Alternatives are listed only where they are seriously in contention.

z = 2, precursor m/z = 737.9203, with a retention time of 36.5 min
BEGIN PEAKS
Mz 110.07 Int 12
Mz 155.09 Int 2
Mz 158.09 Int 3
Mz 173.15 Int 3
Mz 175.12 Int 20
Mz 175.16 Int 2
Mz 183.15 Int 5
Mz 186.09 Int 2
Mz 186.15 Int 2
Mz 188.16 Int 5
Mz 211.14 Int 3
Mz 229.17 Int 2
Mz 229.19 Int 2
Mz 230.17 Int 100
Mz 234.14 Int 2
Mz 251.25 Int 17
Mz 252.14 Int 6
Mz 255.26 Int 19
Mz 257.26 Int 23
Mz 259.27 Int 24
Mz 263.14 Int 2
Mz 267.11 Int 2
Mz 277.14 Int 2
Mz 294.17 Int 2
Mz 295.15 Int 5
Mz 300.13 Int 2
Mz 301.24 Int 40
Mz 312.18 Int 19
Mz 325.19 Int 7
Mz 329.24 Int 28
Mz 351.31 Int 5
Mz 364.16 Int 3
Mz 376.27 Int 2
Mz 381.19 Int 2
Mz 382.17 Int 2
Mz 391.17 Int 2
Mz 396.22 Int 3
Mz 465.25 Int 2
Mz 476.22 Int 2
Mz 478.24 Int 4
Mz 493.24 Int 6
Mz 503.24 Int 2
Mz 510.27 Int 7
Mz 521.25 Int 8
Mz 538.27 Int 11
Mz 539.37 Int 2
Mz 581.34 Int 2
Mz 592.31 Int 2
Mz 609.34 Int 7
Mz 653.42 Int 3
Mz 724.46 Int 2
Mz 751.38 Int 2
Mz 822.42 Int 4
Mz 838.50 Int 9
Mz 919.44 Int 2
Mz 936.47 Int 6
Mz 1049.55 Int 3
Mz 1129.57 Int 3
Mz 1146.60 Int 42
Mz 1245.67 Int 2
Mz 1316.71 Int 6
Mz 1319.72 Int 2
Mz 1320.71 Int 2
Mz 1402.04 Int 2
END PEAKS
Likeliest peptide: (tmt)-VPLNANVPEHR
Estimated probability: 99%
PTMs: a TMT 6/10/11-plex tag on the N-terminus | Formula: C62[13C]4H108N19[15N]O18 | Bonds covered: 9 of 10 | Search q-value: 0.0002 | Protein: Seed biotin-containing protein sbp65 (KIW84_057597, A0A9D4X2N1) | Protein positions: 78-88 | Taxon: Pisum sativum | Stretches of unproven order: P8-E9
Identified fragments:
BEGIN PEAKS
Mz 110.07 Int 12 (immonium H)
Mz 155.09 Int 2 (unassigned)
Mz 158.09 Int 3 (y1-NH3)
Mz 173.15 Int 3 (unassigned)
Mz 175.12 Int 20 (y1)
Mz 175.16 Int 2 (unassigned)
Mz 183.15 Int 5 (int(PL-CO))
Mz 186.09 Int 2 (int(NA))
Mz 186.15 Int 2 (unassigned)
Mz 188.16 Int 5 (unassigned)
Mz 211.14 Int 3 (int(PL))
Mz 229.17 Int 2 (unassigned)
Mz 229.19 Int 2 (unassigned)
Mz 230.17 Int 100 (tag ion)
Mz 234.14 Int 2 (unassigned)
Mz 251.25 Int 17 (unassigned)
Mz 252.14 Int 6 (unassigned)
Mz 255.26 Int 19 (unassigned)
Mz 257.26 Int 23 (unassigned)
Mz 259.27 Int 24 (unassigned)
Mz 263.14 Int 2 (unassigned)
Mz 267.11 Int 2 (int(EH))
Mz 277.14 Int 2 (unassigned)
Mz 294.17 Int 2 (y2-H2O)
Mz 295.15 Int 5 (y2-NH3)
Mz 300.13 Int 2 (int(NAN))
Mz 301.24 Int 40 (a1)
Mz 312.18 Int 19 (y2)
Mz 325.19 Int 7 (int(PLN))
Mz 329.24 Int 28 (b1)
Mz 351.31 Int 5 (unassigned)
Mz 364.16 Int 3 (int(PEH))
Mz 376.27 Int 2 (unassigned)
Mz 381.19 Int 2 (unassigned)
Mz 382.17 Int 2 (unassigned)
Mz 391.17 Int 2 (unassigned)
Mz 396.22 Int 3 (int(PLNA))
Mz 465.25 Int 2 (unassigned)
Mz 476.22 Int 2 (unassigned)
Mz 478.24 Int 4 (unassigned)
Mz 493.24 Int 6 (unassigned)
Mz 503.24 Int 2 (unassigned)
Mz 510.27 Int 7 (int(PLNAN))
Mz 521.25 Int 8 (y4-NH3)
Mz 538.27 Int 11 (y4)
Mz 539.37 Int 2 (b3)
Mz 581.34 Int 2 (unassigned)
Mz 592.31 Int 2 (unassigned)
Mz 609.34 Int 7 (int(PLNANV))
Mz 653.42 Int 3 (b4)
Mz 724.46 Int 2 (b5)
Mz 751.38 Int 2 (y6)
Mz 822.42 Int 4 (y7)
Mz 838.50 Int 9 (b6)
Mz 919.44 Int 2 (y8-NH3)
Mz 936.47 Int 6 (y8)
Mz 1049.55 Int 3 (y9)
Mz 1129.57 Int 3 (y10-NH3)
Mz 1146.60 Int 42 (y10)
Mz 1245.67 Int 2 (unassigned)
Mz 1316.71 Int 6 (unassigned)
Mz 1319.72 Int 2 (unassigned)
Mz 1320.71 Int 2 (unassigned)
Mz 1402.04 Int 2 (unassigned)
END PEAKS

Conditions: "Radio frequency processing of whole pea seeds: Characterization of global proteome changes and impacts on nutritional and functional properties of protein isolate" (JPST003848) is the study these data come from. Species sampled: Lathyrus oleraceus subsp. oleraceus. Sample details: material: seed protein isolate. The sample was digested using trypsin. Analysis was carried out on Q Exactive.